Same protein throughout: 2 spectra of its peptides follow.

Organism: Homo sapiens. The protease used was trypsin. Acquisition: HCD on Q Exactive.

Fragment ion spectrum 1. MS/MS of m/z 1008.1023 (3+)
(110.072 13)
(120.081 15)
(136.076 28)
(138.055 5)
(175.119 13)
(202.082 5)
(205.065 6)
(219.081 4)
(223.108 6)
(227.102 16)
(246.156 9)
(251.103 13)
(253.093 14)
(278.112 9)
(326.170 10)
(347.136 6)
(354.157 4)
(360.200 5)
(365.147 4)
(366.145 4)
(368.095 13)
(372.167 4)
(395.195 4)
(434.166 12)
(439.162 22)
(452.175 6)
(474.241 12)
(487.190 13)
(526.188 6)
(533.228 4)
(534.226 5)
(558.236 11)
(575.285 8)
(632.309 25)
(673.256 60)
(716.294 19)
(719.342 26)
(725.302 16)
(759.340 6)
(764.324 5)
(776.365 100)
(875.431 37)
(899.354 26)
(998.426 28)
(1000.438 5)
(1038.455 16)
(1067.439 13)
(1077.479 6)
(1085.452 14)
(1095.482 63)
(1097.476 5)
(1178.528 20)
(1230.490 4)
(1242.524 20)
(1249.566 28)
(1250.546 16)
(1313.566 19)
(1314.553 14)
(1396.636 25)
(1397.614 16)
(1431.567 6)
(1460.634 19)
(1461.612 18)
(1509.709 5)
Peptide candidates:
  FSHDADPEVSYNSIFAM[+15.9949]GM[+31.9898]VGSGTNNAR 90%
Annotation:
110.072  imm. H
120.081  imm. F
136.076  imm. Y
175.119  y1
202.082  internal-NS
205.065  internal-M[+15.9949]G
219.081  internal-AM[+15.9949]
223.108  internal-SY-CO
227.102  internal-PE
246.156  y2
251.103  internal-SY
253.093  internal-HD
278.112  internal-YN
326.170  internal-PEV
347.136  internal-SYN-H2O
354.157  b3-H2O
360.200  y3
365.147  internal-SYN
366.145  internal-FAM[+15.9949]
368.095  internal-M[+15.9949]GM[+31.9898]
372.167  b3
452.175  internal-SYNS
474.241  y4
487.190  b4
534.226  b10-H2O^2+
558.236  b5
575.285  y5
632.309  y6
673.256  b6
716.294  b13-H2O^2+
719.342  y7
725.302  b13^2+
759.340  y8-NH3
776.365  y8
875.431  y9
899.354  b8
998.426  b9
1038.455  y10
1067.439  b10-H2O
1077.479  y11-H2O
1085.452  b10
1095.482  y11
1178.528  y12-CH4SO
1230.490  b11-H2O
1242.524  y12
1249.566  y13-CH4SO
1313.566  y13
1431.567  b13-H2O
1460.634  y14
1509.709  y15-CH4SO

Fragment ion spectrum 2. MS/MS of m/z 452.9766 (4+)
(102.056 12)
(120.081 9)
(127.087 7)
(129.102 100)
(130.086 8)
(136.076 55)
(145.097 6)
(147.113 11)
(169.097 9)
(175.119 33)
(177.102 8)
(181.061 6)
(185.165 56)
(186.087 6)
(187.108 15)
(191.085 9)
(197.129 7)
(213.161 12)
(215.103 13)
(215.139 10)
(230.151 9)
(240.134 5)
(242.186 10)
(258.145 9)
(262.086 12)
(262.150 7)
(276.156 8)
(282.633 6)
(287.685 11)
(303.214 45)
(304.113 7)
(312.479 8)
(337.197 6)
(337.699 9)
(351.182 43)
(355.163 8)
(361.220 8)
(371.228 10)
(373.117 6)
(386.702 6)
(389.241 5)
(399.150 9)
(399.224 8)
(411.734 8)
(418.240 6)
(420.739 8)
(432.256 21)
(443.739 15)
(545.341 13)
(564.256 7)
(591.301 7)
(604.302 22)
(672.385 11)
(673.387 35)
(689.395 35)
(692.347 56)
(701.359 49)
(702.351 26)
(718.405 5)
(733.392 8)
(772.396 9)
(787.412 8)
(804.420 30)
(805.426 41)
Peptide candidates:
  LKEIYENM[+15.9949]APGEN[+0.9840]KR 99%
Annotation:
102.056  imm. E
136.076  imm. Y
175.119  y1
242.186  b2
303.214  y2
351.182  y6^2+
355.163  internal-APGE
371.228  b3
386.702  y7^2+
399.150  internal-PGEN[+0.9840]
418.240  y3
604.302  y5
701.359  y6
772.396  y7

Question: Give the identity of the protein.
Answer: 26S proteasome non-ATPase regulatory subunit 2 (PSMD2, Q13200).

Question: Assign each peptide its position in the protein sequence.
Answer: LKEIYENMAPGENKR (106-120), FSHDADPEVSYNSIFAMGMVGSGTNNAR (713-740).

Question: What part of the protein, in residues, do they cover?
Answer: Coverage = 43/908 residues = 5%.